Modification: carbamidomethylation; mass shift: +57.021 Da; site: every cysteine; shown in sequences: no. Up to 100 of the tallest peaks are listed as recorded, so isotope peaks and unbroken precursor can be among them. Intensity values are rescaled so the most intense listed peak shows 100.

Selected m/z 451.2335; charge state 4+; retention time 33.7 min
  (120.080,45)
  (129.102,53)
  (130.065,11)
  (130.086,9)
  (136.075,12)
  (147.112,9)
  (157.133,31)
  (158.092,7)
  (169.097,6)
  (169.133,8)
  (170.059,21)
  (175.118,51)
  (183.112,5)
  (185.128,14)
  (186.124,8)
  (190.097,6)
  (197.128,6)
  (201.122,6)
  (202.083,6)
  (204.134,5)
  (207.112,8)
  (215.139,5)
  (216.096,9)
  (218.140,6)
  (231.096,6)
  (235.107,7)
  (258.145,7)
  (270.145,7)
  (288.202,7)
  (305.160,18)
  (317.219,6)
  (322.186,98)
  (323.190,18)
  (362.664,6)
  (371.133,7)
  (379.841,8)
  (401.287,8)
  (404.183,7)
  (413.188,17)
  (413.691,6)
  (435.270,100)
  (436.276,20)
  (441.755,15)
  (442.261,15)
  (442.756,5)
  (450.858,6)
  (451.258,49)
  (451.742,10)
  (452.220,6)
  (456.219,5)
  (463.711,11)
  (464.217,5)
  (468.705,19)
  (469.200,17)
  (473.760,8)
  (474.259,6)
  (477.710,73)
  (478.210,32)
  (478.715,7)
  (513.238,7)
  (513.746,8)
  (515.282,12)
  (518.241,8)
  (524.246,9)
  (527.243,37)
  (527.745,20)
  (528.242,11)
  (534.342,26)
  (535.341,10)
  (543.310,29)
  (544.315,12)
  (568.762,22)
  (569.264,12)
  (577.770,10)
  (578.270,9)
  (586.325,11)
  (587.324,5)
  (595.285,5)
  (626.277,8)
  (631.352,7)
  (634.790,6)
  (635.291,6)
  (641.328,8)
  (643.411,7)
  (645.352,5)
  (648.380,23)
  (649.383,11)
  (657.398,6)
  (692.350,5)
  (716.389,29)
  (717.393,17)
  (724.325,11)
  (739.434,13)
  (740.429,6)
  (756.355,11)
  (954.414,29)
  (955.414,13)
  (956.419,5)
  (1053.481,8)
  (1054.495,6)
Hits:
* KEEHAETEVTNVIFR - very strong, 99%
Molecular formula: C78H124N22O27
Calculated mass: 1800.9006 Da
Mass error: +2.4 ppm
Bond coverage: 12 of 14
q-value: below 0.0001
Observed mass: 1800.905 Da
Order not shown by the fragments: K1-E2, E3-H4
Peak assignments:
| m/z | ion |
|---|---|
| 175.118 | y1 |
| 322.186 | y2 |
| 435.270 | y3 |
| 218.140 | y3++ |
| 534.342 | y4 |
| 648.380 | y5 |
| 258.145 | b2 |
| 524.246 | b4 |
| 595.285 | b5 |
| 724.325 | b6 |
| 362.664 | b6++ |
| 413.188 | b7++ |
| 954.414 | b8 |
| 477.710 | b8++ |
| 1053.481 | b9 |
| 527.243 | b9++ |
| 577.770 | b10++ |
| 634.790 | b11++ |
| 158.092 | y1-NH3 |
| 305.160 | y2-NH3 |
| 631.352 | y5-NH3 |
| 404.183 | b7-H2O++ |
| 468.705 | b8-H2O++ |
| 469.200 | b8-NH3++ |
| 518.241 | b9-H2O++ |
| 568.762 | b10-H2O++ |
| 626.277 | b11-NH3++ |
| 183.112 | internal VT-H2O |
| 201.122 | internal VT |
| 216.096 | internal TN |
| 231.096 | internal ET |
| 120.080 | imm. F |
| 323.190 | y2 isotope |
| 413.691 | b7++ isotope |
| 436.276 | y3 isotope |
| 478.210 | b8++ isotope |
| 478.715 | b8++ 2nd isotope |
| 527.745 | b9++ isotope |
| 528.242 | b9++ 2nd isotope |
| 535.341 | y4 isotope |
| 569.264 | b10-H2O++ isotope |
| 578.270 | b10++ isotope |
| 635.291 | b11++ isotope |
| 649.383 | y5 isotope |
| 955.414 | b8 isotope |
| 956.419 | b8 2nd isotope |

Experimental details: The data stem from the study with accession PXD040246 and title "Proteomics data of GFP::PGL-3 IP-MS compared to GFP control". Sample origin: Caenorhabditis elegans. Enzyme: trypsin. Spectra were recorded on Orbitrap Exploris 480 using HCD fragmentation.